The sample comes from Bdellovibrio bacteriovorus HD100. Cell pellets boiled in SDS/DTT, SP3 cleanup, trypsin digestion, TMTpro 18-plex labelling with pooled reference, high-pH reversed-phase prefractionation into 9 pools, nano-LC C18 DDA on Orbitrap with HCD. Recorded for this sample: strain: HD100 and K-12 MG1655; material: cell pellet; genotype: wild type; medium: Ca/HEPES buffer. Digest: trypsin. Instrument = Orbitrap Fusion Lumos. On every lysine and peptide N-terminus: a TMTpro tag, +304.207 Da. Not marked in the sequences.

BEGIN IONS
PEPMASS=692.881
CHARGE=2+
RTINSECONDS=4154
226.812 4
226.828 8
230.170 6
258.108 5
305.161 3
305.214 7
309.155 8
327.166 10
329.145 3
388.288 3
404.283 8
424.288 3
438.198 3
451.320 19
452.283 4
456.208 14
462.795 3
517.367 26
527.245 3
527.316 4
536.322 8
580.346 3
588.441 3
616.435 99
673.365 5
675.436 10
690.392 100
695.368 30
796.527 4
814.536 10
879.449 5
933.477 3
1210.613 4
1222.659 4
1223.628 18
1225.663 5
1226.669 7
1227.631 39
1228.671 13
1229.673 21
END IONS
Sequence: FQDPSLAFR
Est. probability: 99%
PTMs: only the fixed ones | Matched intensity: 30% | Bonds covered: 4 of 8 | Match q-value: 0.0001 | Measured neutral mass: 1383.747 Da
Fragment assignments: y(2)-17 at 305.161; intact tag at 305.214; a(1) at 424.288; b(1) at 452.283; b(2) at 580.346; y(6)-17 at 673.365; y(6) at 690.392; b(3) at 695.368; b(5) at 879.449; y(8) at 933.477